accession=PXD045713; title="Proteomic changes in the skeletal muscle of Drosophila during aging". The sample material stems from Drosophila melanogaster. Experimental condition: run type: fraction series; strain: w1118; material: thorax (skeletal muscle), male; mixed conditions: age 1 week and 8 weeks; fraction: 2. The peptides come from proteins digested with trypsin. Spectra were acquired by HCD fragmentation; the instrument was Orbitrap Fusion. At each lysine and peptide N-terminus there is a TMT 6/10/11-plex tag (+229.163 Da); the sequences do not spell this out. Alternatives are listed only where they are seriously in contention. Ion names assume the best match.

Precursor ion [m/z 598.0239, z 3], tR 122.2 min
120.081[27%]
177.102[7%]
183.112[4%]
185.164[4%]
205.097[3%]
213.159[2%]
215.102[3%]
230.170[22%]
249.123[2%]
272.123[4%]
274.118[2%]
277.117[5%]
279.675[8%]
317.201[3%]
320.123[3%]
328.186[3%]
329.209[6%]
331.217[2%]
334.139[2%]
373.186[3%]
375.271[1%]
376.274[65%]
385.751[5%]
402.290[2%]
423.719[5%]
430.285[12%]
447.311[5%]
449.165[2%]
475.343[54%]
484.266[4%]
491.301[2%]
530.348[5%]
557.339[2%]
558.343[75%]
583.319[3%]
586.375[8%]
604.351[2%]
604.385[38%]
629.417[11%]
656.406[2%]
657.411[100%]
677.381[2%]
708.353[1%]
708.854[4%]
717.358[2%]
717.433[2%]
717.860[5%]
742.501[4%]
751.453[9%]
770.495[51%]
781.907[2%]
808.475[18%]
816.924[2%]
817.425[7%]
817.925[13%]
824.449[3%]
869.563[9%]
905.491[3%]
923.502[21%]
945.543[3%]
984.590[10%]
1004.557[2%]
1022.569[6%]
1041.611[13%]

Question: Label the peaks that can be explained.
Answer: imm. F 120.081, GF-28 internal 177.102, VL-28 internal 185.164, GF internal 205.097, VL internal 213.159, VD internal 215.102, whole tag 230.170, FE-28 internal 249.123, VDG internal 272.123, FE internal 277.117, b1 317.201, DGF internal 320.123, LVD internal 328.186, GFE internal 334.139, y1 376.274, a2 402.290, b2 430.285, DGFE internal 449.165, y2 475.343, a3 530.348, b3 558.343, y3-18 586.375, y3 604.385, a4 629.417, b4 657.411, a5 742.501, y4 751.453, b5 770.495, y5 808.475, b6 869.563, y6-18 905.491, y6 923.502, b7 984.590, y7-18 1004.557, y7 1022.569, b8 1041.611

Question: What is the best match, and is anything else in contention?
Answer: {"SLQVLVDGFEVK": "99%"}